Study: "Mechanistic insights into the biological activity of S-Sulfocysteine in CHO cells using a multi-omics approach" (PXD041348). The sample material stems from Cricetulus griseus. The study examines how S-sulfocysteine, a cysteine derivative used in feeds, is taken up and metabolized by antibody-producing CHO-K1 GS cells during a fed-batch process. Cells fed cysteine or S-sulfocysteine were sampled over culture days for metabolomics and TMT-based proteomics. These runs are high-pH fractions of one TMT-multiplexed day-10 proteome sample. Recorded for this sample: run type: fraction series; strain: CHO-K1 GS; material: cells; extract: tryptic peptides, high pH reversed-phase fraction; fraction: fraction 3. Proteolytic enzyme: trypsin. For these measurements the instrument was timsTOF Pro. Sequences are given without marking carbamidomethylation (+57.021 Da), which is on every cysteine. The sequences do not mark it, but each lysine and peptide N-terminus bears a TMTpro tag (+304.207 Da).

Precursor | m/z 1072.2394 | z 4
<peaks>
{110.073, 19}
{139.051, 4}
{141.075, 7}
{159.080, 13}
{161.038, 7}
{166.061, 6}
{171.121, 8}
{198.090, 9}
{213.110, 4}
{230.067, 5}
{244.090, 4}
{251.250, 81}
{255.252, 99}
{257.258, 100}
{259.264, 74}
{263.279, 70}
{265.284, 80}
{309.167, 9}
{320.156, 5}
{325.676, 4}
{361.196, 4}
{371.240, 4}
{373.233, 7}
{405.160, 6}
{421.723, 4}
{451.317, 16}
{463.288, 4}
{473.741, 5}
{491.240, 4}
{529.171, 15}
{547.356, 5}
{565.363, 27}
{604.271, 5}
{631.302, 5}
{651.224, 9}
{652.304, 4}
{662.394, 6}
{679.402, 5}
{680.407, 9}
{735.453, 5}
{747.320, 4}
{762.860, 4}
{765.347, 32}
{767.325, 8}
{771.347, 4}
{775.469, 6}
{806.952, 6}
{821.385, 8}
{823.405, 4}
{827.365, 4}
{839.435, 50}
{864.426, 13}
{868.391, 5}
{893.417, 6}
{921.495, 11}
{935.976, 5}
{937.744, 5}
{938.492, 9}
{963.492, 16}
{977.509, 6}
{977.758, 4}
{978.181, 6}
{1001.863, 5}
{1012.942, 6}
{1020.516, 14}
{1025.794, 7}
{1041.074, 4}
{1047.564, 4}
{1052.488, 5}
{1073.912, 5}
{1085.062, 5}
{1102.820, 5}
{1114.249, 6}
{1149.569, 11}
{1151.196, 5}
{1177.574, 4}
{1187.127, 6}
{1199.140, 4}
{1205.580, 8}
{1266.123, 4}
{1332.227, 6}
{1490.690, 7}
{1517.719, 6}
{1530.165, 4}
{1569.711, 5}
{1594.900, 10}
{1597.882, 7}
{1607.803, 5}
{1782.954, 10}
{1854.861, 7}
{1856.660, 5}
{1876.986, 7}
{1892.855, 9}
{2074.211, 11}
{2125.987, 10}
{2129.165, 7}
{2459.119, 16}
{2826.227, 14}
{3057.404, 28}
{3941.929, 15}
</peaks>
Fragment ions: 110.073 imm H, 451.317 y1, 565.363 y2, 679.402 y3, 765.347 b4, 839.435 y4, 864.426 b5, 921.495 y5-NH3, 938.492 y5, 963.492 b6, 1020.516 b7, 1149.569 b8, 2459.119 y17
Ranking:
* CGENVVGEGTGCTAMDQVFHVNCFTCIVCNNK (prob. 0.90)
Modified residues: only the fixed ones; Chemical formula: C165[13C]14H283N47[15N]4O58S6; Calculated mass: 4284.9438 Da; Precursor error: -3.6 ppm; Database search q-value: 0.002; Observed mass: 4284.928 Da; Order not shown by the fragments: C1-N4, G9-M15, D16-I27